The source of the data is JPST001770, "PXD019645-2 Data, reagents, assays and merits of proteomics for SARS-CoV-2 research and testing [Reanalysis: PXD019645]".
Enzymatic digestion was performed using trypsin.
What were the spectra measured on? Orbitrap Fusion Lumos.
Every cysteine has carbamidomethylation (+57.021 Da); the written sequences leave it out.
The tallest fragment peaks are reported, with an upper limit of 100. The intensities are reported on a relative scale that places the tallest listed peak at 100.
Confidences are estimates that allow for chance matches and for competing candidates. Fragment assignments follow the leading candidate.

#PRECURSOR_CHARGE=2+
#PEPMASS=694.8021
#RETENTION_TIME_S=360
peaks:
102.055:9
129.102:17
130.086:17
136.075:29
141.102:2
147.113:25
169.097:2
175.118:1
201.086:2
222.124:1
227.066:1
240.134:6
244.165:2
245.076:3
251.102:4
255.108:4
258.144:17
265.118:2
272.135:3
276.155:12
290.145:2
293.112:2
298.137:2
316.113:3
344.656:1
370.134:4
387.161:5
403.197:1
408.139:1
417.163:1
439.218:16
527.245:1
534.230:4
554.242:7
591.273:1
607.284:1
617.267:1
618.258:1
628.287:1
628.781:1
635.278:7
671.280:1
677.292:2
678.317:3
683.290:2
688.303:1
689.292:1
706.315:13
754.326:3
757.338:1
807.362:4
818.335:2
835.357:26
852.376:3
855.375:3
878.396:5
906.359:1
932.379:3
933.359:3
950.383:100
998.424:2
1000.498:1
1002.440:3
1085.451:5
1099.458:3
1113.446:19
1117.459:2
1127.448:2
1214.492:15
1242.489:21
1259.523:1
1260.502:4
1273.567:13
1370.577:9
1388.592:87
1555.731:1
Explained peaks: 147.11 -> y1, 276.16 -> y2, 439.22 -> y3, 554.24 -> y4, 683.29 -> y5, 754.33 -> y6, 855.38 -> y7, 1002.44 -> y8, 1117.46 -> y9, 1273.57 -> y10, 272.14 -> b2, 387.16 -> b3, 534.23 -> b4, 635.28 -> b5, 706.32 -> b6, 835.36 -> b7, 950.38 -> b8, 1113.45 -> b9, 1242.49 -> b10, 129.10 -> y1-18, 130.09 -> y1-17, 258.14 -> y2-18, 1099.46 -> y9-18, 628.29 -> y10-18^2, 255.11 -> b2-17, 370.13 -> b3-17, 617.27 -> b5-18, 688.30 -> b6-18, 689.29 -> b6-17, 344.66 -> b6-18^2, 818.34 -> b7-17, 932.38 -> b8-18, 933.36 -> b8-17, 607.28 -> a5, 678.32 -> a6, 807.36 -> a7, 1085.45 -> a9, 1214.49 -> a10, 1388.59 -> precursor, 201.09 -> int AE, 227.07 -> int ED-18, 245.08 -> int ED, 265.12 -> int YE-28, 293.11 -> int YE, 316.11 -> int AED, 408.14 -> int EDY, 417.16 -> int TAED, 102.06 -> immonium E, 136.08 -> immonium Y
Sequences that fit:
1. DRDFTAEDYEK	0.99
Mods: none
Molecular formula: C59H85N15O24
Monoisotopic mass: 1387.5892 Da
Intensity explained: 89%
Backbone bonds with an ion: 10 of 10
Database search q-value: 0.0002